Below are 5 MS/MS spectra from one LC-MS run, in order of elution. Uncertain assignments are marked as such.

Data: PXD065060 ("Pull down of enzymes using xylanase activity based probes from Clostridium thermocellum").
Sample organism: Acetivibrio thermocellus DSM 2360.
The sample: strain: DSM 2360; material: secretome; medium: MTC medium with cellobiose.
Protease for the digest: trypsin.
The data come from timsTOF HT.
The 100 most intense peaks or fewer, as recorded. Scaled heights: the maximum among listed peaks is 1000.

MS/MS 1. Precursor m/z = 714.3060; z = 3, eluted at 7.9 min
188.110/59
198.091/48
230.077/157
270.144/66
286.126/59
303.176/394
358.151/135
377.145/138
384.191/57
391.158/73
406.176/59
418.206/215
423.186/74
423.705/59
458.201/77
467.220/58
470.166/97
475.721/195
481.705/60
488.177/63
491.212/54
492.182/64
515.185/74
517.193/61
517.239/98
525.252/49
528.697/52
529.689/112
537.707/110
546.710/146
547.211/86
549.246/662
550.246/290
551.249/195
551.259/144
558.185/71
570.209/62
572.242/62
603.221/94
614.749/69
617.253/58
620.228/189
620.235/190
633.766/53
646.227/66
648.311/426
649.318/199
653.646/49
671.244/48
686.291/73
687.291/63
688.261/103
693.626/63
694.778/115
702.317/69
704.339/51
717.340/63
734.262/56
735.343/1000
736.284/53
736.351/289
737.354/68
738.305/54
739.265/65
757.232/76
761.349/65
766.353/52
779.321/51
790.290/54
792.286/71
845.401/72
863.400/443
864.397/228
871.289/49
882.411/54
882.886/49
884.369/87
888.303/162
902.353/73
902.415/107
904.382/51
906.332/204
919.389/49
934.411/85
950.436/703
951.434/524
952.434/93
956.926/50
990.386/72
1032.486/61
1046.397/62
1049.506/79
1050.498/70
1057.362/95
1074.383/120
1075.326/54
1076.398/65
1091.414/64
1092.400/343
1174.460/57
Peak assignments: 303.176 -> y(2), 418.206 -> y(3), 549.246 -> y(4), 648.311 -> y(5), 735.343 -> y(6), 863.400 -> y(7), 950.436 -> y(8), 475.721 -> y(8)++, 1049.506 -> y(9), 525.252 -> y(9)++, 761.349 -> y(13)++, 882.886 -> y(15)++, 230.077 -> b(2), 377.145 -> b(3), 620.228 -> b(5), 792.286 -> b(7), 906.332 -> b(8), 1092.400 -> b(9), 717.340 -> y(6)-H2O, 845.401 -> y(7)-H2O, 1032.486 -> y(9)-NH3, 488.177 -> b(4)-NH3, 888.303 -> b(8)-H2O, 1074.383 -> b(9)-H2O, 1174.460 -> b(10)-NH3, 358.151 -> int(GNW), 391.158 -> int(FQD), 550.246 -> y(4) isotope, 551.249 -> y(4) 2nd isotope, 649.318 -> y(5) isotope, 736.351 -> y(6) isotope, 737.354 -> y(6) 2nd isotope, 864.397 -> y(7) isotope, 951.434 -> y(8) isotope, 952.434 -> y(8) 2nd isotope
Candidate sequences:
  DNFQDN(deam)GNWVSQSVMDQR	70%
  DNFQDNGN(deam)WVSQSVMDQR	20%
The site of the modification is ambiguous.
Protein match: Beta-xylanase (Cthe_0912, A3DDW7)
Residues: 291-308

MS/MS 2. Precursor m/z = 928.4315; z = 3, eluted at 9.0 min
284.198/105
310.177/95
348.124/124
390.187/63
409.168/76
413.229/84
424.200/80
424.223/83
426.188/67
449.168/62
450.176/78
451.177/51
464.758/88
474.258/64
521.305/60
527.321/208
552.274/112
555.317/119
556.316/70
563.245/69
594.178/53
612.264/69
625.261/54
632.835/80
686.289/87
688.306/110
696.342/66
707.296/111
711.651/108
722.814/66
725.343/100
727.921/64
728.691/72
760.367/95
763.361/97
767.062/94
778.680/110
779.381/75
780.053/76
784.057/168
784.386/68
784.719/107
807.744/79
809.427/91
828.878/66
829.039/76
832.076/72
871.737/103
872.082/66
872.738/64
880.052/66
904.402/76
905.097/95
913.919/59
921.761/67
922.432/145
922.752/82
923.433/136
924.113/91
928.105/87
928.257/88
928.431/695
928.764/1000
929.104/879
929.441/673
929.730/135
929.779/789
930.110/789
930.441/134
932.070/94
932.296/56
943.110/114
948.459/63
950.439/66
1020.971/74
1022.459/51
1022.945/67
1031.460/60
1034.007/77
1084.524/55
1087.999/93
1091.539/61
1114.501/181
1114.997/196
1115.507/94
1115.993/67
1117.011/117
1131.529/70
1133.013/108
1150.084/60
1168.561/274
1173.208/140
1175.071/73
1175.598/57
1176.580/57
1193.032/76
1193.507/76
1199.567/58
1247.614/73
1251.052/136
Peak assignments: 310.177 -> y(2), 424.223 -> y(3), 552.274 -> y(4), 809.427 -> y(7), 1020.971 -> y(18)++, 1193.032 -> y(22)++, 871.737 -> y(24)+++, 284.198 -> b(3), 555.317 -> b(6), 828.878 -> b(16)++, 1031.460 -> b(20)++, 904.402 -> y(16)-H2O++, 1022.459 -> b(20)-H2O++, 1022.945 -> b(20)-NH3++, 527.321 -> a(6), 922.432 -> prec-H2O+++, 922.752 -> prec-NH3+++, 928.431 -> prec+++, 556.316 -> b(6) isotope, 928.764 -> prec+++ isotope, 929.104 -> prec+++ 2nd isotope, 929.441 -> prec+++ 3rd isotope
Candidate sequences:
  GLLDGVGMQSHIN(deam)ADM(ox)NGFSGIQNYK	25%
  GLLDGVGMQSHINADM(ox)N(deam)GFSGIQNYK	20%
  GLLDGVGMQSHINADM(ox)NGFSGIQNYK isolated at M+1	10%
  GLLDGVGMQ(deam)SHINADM(ox)NGFSGIQNYK	10%

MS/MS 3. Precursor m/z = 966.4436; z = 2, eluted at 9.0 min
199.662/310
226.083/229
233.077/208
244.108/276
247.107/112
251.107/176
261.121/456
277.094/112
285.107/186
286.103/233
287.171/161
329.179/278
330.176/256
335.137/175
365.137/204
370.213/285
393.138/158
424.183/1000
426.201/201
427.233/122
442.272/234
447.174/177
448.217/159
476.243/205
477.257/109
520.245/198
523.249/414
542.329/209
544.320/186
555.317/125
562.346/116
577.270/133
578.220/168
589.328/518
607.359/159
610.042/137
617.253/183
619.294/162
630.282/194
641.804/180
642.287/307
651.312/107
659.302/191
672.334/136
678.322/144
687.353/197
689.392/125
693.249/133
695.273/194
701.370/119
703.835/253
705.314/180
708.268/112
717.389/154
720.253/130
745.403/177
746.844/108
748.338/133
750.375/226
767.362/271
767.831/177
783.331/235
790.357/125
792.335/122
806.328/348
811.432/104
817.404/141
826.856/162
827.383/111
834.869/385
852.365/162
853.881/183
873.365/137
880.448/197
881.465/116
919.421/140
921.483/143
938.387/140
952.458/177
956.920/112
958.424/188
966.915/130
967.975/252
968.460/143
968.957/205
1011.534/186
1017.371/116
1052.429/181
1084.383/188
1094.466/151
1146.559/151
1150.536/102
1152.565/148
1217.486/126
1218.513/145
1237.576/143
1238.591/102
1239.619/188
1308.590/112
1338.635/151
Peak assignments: 261.121 -> y(2), 424.183 -> y(3), 523.249 -> y(4), 938.387 -> y(9), 1052.429 -> y(10), 476.243 -> b(4), 589.328 -> b(5), 717.389 -> b(6), 880.448 -> b(7), 1237.576 -> b(11), 748.338 -> y(7)-H2O, 806.328 -> y(8)-NH3, 330.176 -> b(3)-H2O, 689.392 -> a(6), 329.179 -> int(SLQ), 393.138 -> int(YND)
Candidate sequences:
  FSLQLQYNDGAGDVYQN	99%
Calculated monoisotopic mass: 1930.8697 Da
Error: +1.5 ppm
Intensity explained: 25%
Protein match: Beta-xylanase (Cthe_1838, A3DGI0)
Residues: 114-130

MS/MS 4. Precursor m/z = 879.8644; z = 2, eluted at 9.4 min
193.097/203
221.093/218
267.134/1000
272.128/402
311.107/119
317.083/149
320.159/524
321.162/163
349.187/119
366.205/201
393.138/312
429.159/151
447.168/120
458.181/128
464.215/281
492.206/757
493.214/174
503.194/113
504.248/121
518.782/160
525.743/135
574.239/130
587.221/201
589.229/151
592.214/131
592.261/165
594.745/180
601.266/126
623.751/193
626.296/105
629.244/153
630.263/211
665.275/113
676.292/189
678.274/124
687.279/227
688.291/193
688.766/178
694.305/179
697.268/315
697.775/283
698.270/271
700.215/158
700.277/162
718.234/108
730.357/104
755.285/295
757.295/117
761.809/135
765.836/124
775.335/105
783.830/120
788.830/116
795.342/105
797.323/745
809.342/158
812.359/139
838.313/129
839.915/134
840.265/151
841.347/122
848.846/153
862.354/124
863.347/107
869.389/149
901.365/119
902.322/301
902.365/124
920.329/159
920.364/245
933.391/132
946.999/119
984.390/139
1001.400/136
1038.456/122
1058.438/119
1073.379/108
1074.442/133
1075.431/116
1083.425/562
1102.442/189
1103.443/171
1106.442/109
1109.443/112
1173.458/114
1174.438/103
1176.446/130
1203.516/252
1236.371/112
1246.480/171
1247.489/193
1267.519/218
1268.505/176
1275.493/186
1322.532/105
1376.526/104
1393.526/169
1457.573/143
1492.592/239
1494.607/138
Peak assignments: 267.134 -> y(2), 366.205 -> y(3), 1267.519 -> y(10), 221.093 -> b(2), 320.159 -> b(3), 492.206 -> b(5), 676.292 -> b(7), 920.364 -> b(9), 1083.425 -> b(10), 1246.480 -> b(11), 1393.526 -> b(12), 1492.592 -> b(13), 1203.516 -> y(10)-CH4SO, 193.097 -> a(2), 464.215 -> a(5), 429.159 -> int(PSDE), 755.285 -> int(PSDEYY), 321.162 -> b(3) isotope, 493.214 -> b(5) isotope, 1247.489 -> b(11) isotope
Candidate sequences:
  GYVGDPSDEYYM(ox)VTF	99%
Calculated monoisotopic mass: 1757.7131 Da
Error: +0.7 ppm
Intensity explained: 33%
Protein match: Periplasmic binding protein/LacI transcriptional regulator (Cthe_0393, A3DCF2)
Residues: 33-47

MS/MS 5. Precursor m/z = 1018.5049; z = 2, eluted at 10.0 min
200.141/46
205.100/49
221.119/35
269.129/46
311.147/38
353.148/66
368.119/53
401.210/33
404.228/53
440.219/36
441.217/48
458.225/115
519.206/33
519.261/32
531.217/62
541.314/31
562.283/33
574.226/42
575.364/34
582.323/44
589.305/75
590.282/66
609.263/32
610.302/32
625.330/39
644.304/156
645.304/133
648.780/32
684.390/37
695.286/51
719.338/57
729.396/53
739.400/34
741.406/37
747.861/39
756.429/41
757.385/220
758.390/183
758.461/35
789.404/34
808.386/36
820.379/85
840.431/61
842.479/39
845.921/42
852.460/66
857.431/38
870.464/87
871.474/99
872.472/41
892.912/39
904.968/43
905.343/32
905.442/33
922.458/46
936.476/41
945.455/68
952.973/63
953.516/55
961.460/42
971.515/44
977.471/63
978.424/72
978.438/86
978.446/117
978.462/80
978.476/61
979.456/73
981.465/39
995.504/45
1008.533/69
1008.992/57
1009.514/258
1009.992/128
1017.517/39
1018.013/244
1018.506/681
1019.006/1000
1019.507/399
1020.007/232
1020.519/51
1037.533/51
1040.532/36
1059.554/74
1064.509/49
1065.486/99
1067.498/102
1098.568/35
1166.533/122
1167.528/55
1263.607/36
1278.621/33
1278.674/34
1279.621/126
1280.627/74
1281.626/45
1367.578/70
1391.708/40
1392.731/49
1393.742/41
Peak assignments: 404.228 -> y(3), 519.261 -> y(4), 590.282 -> y(5), 719.338 -> y(6), 820.379 -> y(7), 978.446 -> y(9), 1065.486 -> y(10), 1166.533 -> y(11), 1279.621 -> y(12), 458.225 -> b(4), 644.304 -> b(5), 757.385 -> b(6), 870.464 -> b(7), 971.515 -> b(8), 952.973 -> y(17)-H2O++, 440.219 -> b(4)-H2O, 852.460 -> b(7)-H2O, 953.516 -> b(8)-H2O, 1040.532 -> b(9)-H2O, 1098.568 -> b(10)-NH3, 200.141 -> a(2), 729.396 -> a(6), 842.479 -> a(7), 1009.514 -> prec-H2O++, 1009.992 -> prec-NH3++, 1018.506 -> prec++, 531.217 -> int(NTQ(deam)W), 645.304 -> b(5) isotope, 758.390 -> b(6) isotope, 979.456 -> y(9) isotope, 1019.006 -> prec++ isotope, 1019.507 -> prec++ 2nd isotope, 1020.007 -> prec++ 3rd isotope, 1167.528 -> y(11) isotope, 1280.627 -> y(12) isotope, 1281.626 -> y(12) 2nd isotope
Candidate sequences:
  INTQ(deam)WLLTSGTTEAN(deam)AWK	85%
  IN(deam)TQWLLTSGTTEAN(deam)AWK	15%
The site of the modification is ambiguous.
Calculated monoisotopic mass: 2034.9898 Da
Error: +2.7 ppm
Intensity explained: 61%
Protein match: Streptavidin (P22629)
Residues: 128-145